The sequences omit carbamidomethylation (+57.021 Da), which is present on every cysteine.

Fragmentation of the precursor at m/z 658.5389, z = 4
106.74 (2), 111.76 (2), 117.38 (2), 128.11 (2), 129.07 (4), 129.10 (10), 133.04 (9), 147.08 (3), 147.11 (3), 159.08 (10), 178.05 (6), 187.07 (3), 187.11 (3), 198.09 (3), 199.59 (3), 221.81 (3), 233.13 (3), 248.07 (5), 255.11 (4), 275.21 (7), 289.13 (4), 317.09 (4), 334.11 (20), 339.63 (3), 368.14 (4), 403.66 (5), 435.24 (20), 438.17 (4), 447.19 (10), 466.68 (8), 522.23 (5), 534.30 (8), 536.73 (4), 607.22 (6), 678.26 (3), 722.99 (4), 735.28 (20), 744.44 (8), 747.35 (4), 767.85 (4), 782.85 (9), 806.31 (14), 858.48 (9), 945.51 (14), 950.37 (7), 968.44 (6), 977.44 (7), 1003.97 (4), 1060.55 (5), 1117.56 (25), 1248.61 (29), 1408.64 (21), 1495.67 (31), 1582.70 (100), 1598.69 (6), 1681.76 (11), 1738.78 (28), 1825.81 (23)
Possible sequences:
#1 DAM[+15.9949]ICAGASGVSSCMGDSGGPLVCKK: high
Chemical formula: C103H175N31O39S5; Calculated monoisotopic mass: 2630.1267 Da; Precursor mass error: -0.1 ppm; Share of listed intensity explained: 84%; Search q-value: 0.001; Neutral mass: 2630.126 Da
Ion assignments:
* 129.07 = internal-AG
* 129.10 = y1-H2O
* 133.04 = Imm-C(cam)
* 147.11 = y1
* 159.08 = a2
* 187.07 = b2
* 248.07 = internal-SC
* 275.21 = y2
* 289.13 = internal-CK
* 334.11 = b3
* 435.24 = y3
* 447.19 = b4
* 534.30 = y4
* 607.22 = b5
* 678.26 = b6
* 735.28 = b7
* 744.44 = y6
* 782.85 = y15-H2O++
* 806.31 = b8
* 858.48 = y8
* 945.51 = y9
* 950.37 = b10
* 968.44 = y20-H2O++
* 977.44 = y20++
* 1003.97 = y21-H2O++
* 1060.55 = y10
* 1117.56 = y11
* 1248.61 = y12
* 1408.64 = y13
* 1495.67 = y14
* 1582.70 = y15
* 1681.76 = y16
* 1738.78 = y17
* 1825.81 = y18

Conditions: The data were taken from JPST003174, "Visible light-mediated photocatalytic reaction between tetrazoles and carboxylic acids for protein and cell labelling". The digestion used trypsin. Peptides were fragmented with HCD.